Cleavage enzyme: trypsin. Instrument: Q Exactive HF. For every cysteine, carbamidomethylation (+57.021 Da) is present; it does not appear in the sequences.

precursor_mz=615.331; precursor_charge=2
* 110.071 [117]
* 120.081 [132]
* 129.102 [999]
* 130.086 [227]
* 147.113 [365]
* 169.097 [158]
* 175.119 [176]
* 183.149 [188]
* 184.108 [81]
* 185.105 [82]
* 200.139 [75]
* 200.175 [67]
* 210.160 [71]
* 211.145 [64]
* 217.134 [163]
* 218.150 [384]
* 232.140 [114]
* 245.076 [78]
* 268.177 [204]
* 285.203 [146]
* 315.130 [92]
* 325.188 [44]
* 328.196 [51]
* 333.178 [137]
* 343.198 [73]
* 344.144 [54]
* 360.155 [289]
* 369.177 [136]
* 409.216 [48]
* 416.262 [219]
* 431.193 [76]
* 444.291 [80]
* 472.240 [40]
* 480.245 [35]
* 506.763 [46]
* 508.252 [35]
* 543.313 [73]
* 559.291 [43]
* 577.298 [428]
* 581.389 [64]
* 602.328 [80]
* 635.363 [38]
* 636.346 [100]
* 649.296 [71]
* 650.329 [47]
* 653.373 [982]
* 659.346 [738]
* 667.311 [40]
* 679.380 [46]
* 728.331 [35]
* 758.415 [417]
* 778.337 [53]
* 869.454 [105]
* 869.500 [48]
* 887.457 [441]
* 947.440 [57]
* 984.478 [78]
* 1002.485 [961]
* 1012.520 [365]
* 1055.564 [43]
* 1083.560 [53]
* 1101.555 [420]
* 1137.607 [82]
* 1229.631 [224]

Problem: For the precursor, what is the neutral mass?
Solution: (m/z − 1.00728) × 2 = 1228.647 Da.

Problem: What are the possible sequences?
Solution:
  KRPVGDPFDAK 90%

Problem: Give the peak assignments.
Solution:
mz,ion
120.081,immonium F
129.102,y1-H2O
130.086,y1-NH3
147.113,y1
200.139,y2-H2O
218.150,y2
268.177,b2-NH3
285.203,b2
333.178,y3
360.155,internal-DPF
369.177,internal-PVGD
431.193,internal-PFDA
480.245,y4
506.763,b9++
559.291,y5-H2O
577.298,y5
635.363,b6-H2O
636.346,b6-NH3
653.373,b6
1012.520,b9
1055.564,a10
1083.560,b10

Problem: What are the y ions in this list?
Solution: y1, y2, y3, y4 and y5.